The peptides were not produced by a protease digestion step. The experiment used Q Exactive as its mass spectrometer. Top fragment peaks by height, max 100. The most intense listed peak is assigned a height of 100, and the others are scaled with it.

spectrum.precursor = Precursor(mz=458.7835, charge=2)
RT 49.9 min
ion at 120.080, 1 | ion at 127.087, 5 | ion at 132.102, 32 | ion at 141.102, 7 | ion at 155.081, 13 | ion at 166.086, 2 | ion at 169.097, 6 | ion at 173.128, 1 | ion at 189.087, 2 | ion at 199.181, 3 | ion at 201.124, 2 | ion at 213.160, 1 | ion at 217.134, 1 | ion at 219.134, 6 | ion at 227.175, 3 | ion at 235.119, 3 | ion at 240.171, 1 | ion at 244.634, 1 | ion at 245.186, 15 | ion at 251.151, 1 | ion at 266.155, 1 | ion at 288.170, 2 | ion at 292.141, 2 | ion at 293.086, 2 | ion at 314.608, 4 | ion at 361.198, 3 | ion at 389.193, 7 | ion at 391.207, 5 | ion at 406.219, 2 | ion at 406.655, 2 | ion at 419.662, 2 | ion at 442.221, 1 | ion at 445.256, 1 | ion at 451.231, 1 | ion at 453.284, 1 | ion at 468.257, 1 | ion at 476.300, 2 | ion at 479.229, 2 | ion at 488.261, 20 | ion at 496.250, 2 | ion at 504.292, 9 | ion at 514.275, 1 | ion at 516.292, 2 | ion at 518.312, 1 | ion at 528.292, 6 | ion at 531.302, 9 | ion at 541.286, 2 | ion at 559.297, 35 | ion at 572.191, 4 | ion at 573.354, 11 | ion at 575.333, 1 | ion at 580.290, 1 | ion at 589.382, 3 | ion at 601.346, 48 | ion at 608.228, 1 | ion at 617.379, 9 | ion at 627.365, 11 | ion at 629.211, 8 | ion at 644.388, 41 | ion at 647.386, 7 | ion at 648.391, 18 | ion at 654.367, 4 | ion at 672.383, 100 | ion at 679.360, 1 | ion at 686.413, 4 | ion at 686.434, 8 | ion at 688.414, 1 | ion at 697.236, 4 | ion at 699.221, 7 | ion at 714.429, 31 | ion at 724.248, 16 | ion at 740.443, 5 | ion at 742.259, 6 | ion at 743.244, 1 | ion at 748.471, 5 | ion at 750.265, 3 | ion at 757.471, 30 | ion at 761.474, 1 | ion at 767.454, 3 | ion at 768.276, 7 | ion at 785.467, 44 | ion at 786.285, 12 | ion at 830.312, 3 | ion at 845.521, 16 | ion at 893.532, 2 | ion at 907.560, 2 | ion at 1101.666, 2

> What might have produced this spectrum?
APGPHVLLL (99%)

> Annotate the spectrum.
  672.38 b7
  601.35 internal-PGPHVL
  785.47 b8
  644.39 a7
  559.30 b6
  132.10 y1
  757.47 a8
  488.26 internal-PGPHV
  845.52 y8
  245.19 y2
  531.30 a6
  389.19 internal-PGPH
  141.10 a2
  169.10 b2
  391.21 internal-GPHV
  748.47 y7
  654.37 b7-H2O
  767.45 b8-H2O
  227.18 y2-H2O
  292.14 internal-GPH
  541.29 b6-H2O
  442.22 b5-H2O

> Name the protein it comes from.
GTPase IMAP family member 2 (GIMAP2, Q9UG22), residues 103 to 111 (other genes whose proteins hold it: 1).

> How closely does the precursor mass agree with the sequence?
The calculated value is m/z 458.7844, and the resulting error is -1.9 ppm.

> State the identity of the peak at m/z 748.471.
The ion observed at m/z 748.471 is y7. It represents the last 7 residues (GPHVLLL), charge 1+.